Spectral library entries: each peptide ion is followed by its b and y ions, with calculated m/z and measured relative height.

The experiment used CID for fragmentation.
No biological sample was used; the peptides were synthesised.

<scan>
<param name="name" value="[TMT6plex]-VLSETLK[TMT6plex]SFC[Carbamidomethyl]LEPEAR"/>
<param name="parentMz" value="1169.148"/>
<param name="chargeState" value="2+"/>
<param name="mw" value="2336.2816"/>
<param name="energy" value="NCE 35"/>
<mzs>442.323 472.251 511.242 529.355 601.294 658.397 658.913 714.378 733.387 759.445 789.929 812.463 840.453 869.005 872.529 874.409 904.974 933.526 948.490 1005.032 1021.477 1046.574 1082.092 1108.509 1229.787 1316.819 1463.887 1465.767 1578.851 1623.918 1679.899 1737.002 1808.941 1866.045 1895.973</mzs>
<intensities>7 37 3 5 8 12 5 7 7 20 5 7 17 7 10 15 5 20 10 100 15 8 17 47 27 8 12 20 8 7 20 15 8 86 24</intensities>
<annotation>"b2" "y4" "y8^2+" "b3" "y5" "b4" "b8^2+" "y6" "y10^2+" "b5" "y11^2+" "b10^2+" "y12^2+" "b11^2+" "b6" "y7" "y13^2+" "b12^2+" "y14^2+" "y15^2+" "y8" "b14^2+" "b15^2+" "y9" "b7" "b8" "b9" "y10" "y11" "b10" "y12" "b11" "y13" "b12" "y14"</annotation>
</scan>

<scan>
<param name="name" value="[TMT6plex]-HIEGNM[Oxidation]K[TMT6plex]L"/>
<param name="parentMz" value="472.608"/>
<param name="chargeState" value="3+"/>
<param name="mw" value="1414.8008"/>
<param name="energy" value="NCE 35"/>
<mzs>305.182 318.701 333.692 367.229 375.723 390.714 404.233 464.231 480.313 489.360 525.297 609.356 636.395 642.860 666.377 780.420 807.460</mzs>
<intensities>47 27 20 40 20 67 27 87 20 100 13 60 27 40 20 20 13</intensities>
<annotation>"b3^2+" "y3^2+" "b4^2+" "b1" "y4^2+" "b5^2+" "y5^2+" "b6^2+" "b2" "y2" "y7^2+" "b3" "y3" "b7^2+" "b4" "b5" "y5"</annotation>
</scan>

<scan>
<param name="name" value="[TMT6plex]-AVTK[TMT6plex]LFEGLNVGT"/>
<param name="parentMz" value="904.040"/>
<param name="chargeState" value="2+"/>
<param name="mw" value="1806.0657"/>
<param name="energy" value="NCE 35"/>
<mzs>301.207 400.276 501.323 560.304 624.392 652.903 653.882 689.346 709.445 753.940 766.466 816.000 836.415 844.511 858.581 971.665 1118.734 1247.776 1304.798 1407.804 1417.882 1506.873 1531.925</mzs>
<intensities>3 9 2 12 19 14 2 1 17 1 100 54 6 43 7 4 4 6 2 3 4 2 1</intensities>
<annotation>"b1" "b2" "b3" "y6" "b7^2+" "b8^2+" "y10^2+" "y7" "b9^2+" "y12^2+" "b10^2+" "b11^2+" "y8" "b12^2+" "b4" "b5" "b6" "b7" "b8" "y11" "b9" "y12" "b10"</annotation>
</scan>

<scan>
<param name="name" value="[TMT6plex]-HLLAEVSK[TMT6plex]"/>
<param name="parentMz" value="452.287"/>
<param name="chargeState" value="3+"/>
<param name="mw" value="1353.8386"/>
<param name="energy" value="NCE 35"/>
<mzs>232.158 281.692 297.202 332.721 346.213 367.229 376.276 381.732 397.242 438.274 463.308 480.313 490.292 562.376 593.397 664.434 691.419 762.456 793.477</mzs>
<intensities>4 8 10 21 2 3 28 5 100 4 86 7 19 20 22 7 5 2 14</intensities>
<annotation>"y2^2+" "y3^2+" "b3^2+" "b4^2+" "y4^2+" "b1" "y1" "y5^2+" "b5^2+" "y6^2+" "y2" "b2" "b7^2+" "y3" "b3" "b4" "y4" "y5" "b5"</annotation>
</scan>

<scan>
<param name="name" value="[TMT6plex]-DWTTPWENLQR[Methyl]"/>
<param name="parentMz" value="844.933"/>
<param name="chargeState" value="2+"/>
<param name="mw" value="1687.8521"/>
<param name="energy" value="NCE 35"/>
<mzs>317.193 345.197 430.277 531.276 544.320 632.324 672.838 673.363 733.372 830.425 859.442 956.495 1016.504 1057.542 1145.547 1158.590 1259.589 1344.670 1372.673 1500.732</mzs>
<intensities>1 46 4 26 30 34 4 6 74 2 4 100 13 32 31 32 9 40 11 14</intensities>
<annotation>"y2" "b1" "y3" "b2" "y4" "b3" "y10^2+" "y5" "b4" "b5" "y6" "y7" "b6" "y8" "b7" "y9" "b8" "y10" "b9" "b10"</annotation>
</scan>

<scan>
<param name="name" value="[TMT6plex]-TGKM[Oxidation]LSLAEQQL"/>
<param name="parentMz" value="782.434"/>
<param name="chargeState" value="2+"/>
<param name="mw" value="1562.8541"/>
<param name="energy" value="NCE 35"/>
<mzs>260.160 388.239 488.789 516.334 517.262 588.299 617.329 652.858 663.370 701.383 716.887 776.454 863.486 901.499 976.570 1047.607 1048.534 1176.650 1304.708</mzs>
<intensities>3 5 6 4 4 13 2 21 5 7 100 1 9 1 24 22 18 19 14</intensities>
<annotation>"y2" "b2" "b7^2+" "b3" "y4" "y5" "y11^2+" "b10^2+" "b4" "y6" "b11^2+" "b5" "b6" "y8" "b7" "b8" "y9" "b9" "b10"</annotation>
</scan>

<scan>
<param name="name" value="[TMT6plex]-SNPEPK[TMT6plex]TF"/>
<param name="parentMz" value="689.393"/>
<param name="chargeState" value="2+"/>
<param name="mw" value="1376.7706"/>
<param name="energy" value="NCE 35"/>
<mzs>317.202 431.245 528.298 531.295 556.329 606.853 624.392 657.341 721.445 850.487 947.540 1061.583</mzs>
<intensities>4 10 2 2 11 17 1 100 22 1 16 4</intensities>
<annotation>"b1" "b2" "b3" "y7^2+" "b6^2+" "b7^2+" "y3" "b4" "y4" "y5" "y6" "y7"</annotation>
</scan>

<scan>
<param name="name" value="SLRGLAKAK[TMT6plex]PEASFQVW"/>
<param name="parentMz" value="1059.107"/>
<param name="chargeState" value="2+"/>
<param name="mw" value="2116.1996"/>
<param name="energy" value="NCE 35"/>
<mzs>577.882 579.293 690.930 726.462 760.427 769.964 797.499 843.499 852.488 907.528 957.062 963.457 1154.757 1320.715 1380.852 1391.752 1451.890 1538.922 1685.990</mzs>
<intensities>8 1 15 15 2 6 5 15 10 100 71 5 21 3 2 3 1 1 1</intensities>
<annotation>"b9^2+" "y4" "b11^2+" "b7" "y11^2+" "b13^2+" "b8" "b14^2+" "y13^2+" "b15^2+" "b16^2+" "y8" "b9" "y9" "b11" "y10" "b12" "b13" "b14"</annotation>
</scan>

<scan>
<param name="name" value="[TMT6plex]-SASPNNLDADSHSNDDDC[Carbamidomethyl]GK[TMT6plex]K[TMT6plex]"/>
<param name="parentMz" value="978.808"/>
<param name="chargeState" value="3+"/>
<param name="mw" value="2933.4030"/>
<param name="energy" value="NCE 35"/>
<mzs>317.202 376.276 388.239 395.781 475.271 533.310 572.324 590.823 648.337 686.367 705.358 719.842 733.534 748.874 763.358 790.555 800.410 817.404 820.379 860.920 877.893 913.494 918.433 935.406 950.586 953.952 992.920 1011.465 1028.521 1065.613 1068.007 1072.935 1099.558 1125.029 1180.640 1182.050 1214.585 1230.577 1274.093 1280.075 1295.667 1301.617 1309.611 1409.709 1438.676 1496.742 1633.800 1720.833 1754.778 1869.805 1906.896 1984.832</mzs>
<intensities>3 21 9 2 46 31 1 35 2 6 2 4 4 25 3 4 13 12 7 100 25 14 3 31 42 66 13 5 51 18 3 4 6 4 16 5 46 25 10 7 4 12 7 4 5 9 1 3 13 10 2 10</intensities>
<annotation>"b1" "y1" "b2" "y3^2+" "b3" "y5^2+" "b4" "y6^2+" "y7^2+" "b5" "y8^2+" "b12^2+" "y2" "y9^2+" "b13^2+" "y3" "b6" "y10^2+" "b14^2+" "y11^2+" "b15^2+" "b7" "y12^2+" "b16^2+" "y4" "y13^2+" "b17^2+" "y14^2+" "b8" "y5" "y15^2+" "b18^2+" "b9" "y16^2+" "y6" "y17^2+" "b10" "y18^2+" "y19^2+" "b20^2+" "y7" "b11" "y20^2+" "y8" "b12" "y9" "y10" "y11" "b15" "b16" "y13" "b17"</annotation>
</scan>

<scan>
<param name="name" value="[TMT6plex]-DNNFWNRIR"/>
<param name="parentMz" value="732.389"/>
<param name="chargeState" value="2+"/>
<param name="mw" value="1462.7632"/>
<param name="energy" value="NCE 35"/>
<mzs>288.203 345.197 444.304 459.240 503.272 558.347 560.294 573.283 588.791 645.333 720.351 744.426 891.495 906.431 1005.538 1020.474 1119.581 1176.575 1289.659</mzs>
<intensities>2 10 1 2 2 1 100 4 7 14 3 2 2 3 1 3 7 3 7</intensities>
<annotation>"y2" "b1" "y3" "b2" "y7^2+" "y4" "y8^2+" "b3" "b7^2+" "b8^2+" "b4" "y5" "y6" "b5" "y7" "b6" "y8" "b7" "b8"</annotation>
</scan>

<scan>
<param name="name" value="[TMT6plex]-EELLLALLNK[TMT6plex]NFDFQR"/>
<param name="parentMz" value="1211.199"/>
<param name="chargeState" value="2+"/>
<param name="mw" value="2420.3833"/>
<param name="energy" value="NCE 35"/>
<mzs>359.213 450.246 488.255 565.273 601.339 649.346 712.341 714.424 762.430 797.949 798.510 826.384 827.508 854.491 855.532 898.545 911.033 929.066 967.575 986.580 1011.629 1032.096 1060.114 1124.143 1124.713 1183.642 1238.756 1297.685 1410.769 1523.853 1594.890 1596.014 1707.974 1710.057 1821.058 1857.125 1934.142 1972.152</mzs>
<intensities>5 53 32 6 39 2 6 65 3 2 6 19 64 6 4 71 3 2 19 20 44 27 4 19 38 20 10 47 51 56 78 56 43 13 18 9 11 100</intensities>
<annotation>"b1" "y3" "b2" "y4" "b3" "y8^2+" "y5" "b4" "y10^2+" "y11^2+" "b10^2+" "y6" "b5" "y12^2+" "b11^2+" "b6" "y13^2+" "b12^2+" "y14^2+" "b13^2+" "b7" "y15^2+" "b14^2+" "b15^2+" "b8" "y7" "b9" "y8" "y9" "y10" "y11" "b10" "y12" "b11" "y13" "b12" "y14" "b13"</annotation>
</scan>

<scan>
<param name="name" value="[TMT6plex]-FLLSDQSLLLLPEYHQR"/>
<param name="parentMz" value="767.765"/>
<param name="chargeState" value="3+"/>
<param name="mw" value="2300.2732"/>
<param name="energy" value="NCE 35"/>
<mzs>303.178 415.201 440.236 471.743 490.323 528.285 584.827 603.407 641.369 684.885 690.439 732.342 748.915 805.466 829.395 933.524 942.479 1000.059 1020.556 1055.563 1064.088 1133.640 1168.647 1246.724 1359.808 1472.893</mzs>
<intensities>1 16 3 6 3 2 3 15 1 1 3 4 13 4 100 2 22 5 6 14 3 10 5 6 4 4</intensities>
<annotation>"y2" "y6^2+" "y3" "y7^2+" "b2" "y8^2+" "y9^2+" "b3" "y10^2+" "y11^2+" "b4" "y5" "y12^2+" "b5" "y6" "b6" "y7" "b15^2+" "b7" "y8" "b16^2+" "b8" "y9" "b9" "b10" "b11"</annotation>
</scan>

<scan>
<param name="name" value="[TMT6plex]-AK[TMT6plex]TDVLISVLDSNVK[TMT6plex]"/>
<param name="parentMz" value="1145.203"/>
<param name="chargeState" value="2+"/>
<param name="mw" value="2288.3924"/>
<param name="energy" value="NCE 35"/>
<mzs>376.276 475.344 545.819 589.387 600.392 643.908 658.465 676.419 693.442 708.437 759.513 791.446 807.498 816.474 851.014 874.540 904.530 908.035 957.569 973.608 995.103 1003.599 1086.692 1090.631 1199.776 1203.715 1286.808 1316.799 1385.877 1415.867 1498.961 1530.894 1613.988 1631.942 1701.020 1815.063 1914.131</mzs>
<intensities>45 11 6 2 2 6 9 51 6 4 11 17 11 9 26 38 21 11 4 38 23 17 43 100 19 15 15 9 4 26 6 9 51 13 6 13 15</intensities>
<annotation>"y1" "y2" "y8^2+" "y3" "b7^2+" "b8^2+" "b2" "y4" "b9^2+" "y11^2+" "b3" "y5" "b11^2+" "y13^2+" "b12^2+" "b4" "y6" "b13^2+" "b14^2+" "b5" "y14^2+" "y7" "b6" "y8" "b7" "y9" "b8" "y10" "b9" "y11" "b10" "y12" "b11" "y13" "b12" "b13" "b14"</annotation>
</scan>